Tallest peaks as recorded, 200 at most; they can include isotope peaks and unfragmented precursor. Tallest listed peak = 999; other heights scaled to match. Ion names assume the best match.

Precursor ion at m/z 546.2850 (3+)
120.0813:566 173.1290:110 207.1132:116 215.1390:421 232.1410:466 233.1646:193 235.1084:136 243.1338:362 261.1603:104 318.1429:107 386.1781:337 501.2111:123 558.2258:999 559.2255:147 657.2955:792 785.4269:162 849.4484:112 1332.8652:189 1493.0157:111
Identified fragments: 558.2258 y(6), 657.2955 y(7), 120.0813 Imm-F, 232.1410 y(2), 215.1390 LT internal, 386.1781 y(4), 233.1646 a(2), 559.2255 y(6) isotope, 235.1084 FS internal, 501.2111 y(5), 207.1132 FS-CO internal, 261.1603 b(2)
Proposed peptides: {"IFSFTALTVVGDGN(-nh3)GR": 0.40}

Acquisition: Protein cleavage by trypsin. Ions fragmented via HCD.